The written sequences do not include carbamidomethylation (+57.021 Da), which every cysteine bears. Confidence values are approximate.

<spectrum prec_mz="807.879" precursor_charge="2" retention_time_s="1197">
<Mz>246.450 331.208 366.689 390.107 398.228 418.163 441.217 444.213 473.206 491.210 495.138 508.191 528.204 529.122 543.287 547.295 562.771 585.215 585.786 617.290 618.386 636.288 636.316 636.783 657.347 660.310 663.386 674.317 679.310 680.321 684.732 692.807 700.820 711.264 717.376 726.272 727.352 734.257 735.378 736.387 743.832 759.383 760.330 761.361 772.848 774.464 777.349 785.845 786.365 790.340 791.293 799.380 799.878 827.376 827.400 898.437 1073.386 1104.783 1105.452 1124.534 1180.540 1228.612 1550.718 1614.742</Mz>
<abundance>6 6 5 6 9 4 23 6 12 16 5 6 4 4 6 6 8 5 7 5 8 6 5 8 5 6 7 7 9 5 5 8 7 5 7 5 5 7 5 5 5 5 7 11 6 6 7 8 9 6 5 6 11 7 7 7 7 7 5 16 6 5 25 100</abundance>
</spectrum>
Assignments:
* 1614.742 = precursor
* 441.217 = y3
* 1124.534 = y10
* 473.206 = b4-H2O
* 562.771 = y10(2+)
* 898.437 = y8
* 827.400 = y7
* 636.288 = y11(2+)
Proposed peptides: {"LTEM(+15.99)PEATDAVHER": "90%"}
Modified residues: oxidation on M4
Chemical formula: C66H107N19O26S
Matched intensity: 32%
Species: Caulobacter vibrioides
Residues the ladder does not order: L1-E3, P5-E6, T8-V11, H12-R14

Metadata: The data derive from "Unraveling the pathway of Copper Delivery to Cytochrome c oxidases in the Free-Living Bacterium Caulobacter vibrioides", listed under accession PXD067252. Organism(s): Caulobacter vibrioides NA1000. Sample details: strain: NA1000; material: whole cells. Cleaved with trypsin. Acquisition was done on timsTOF Pro.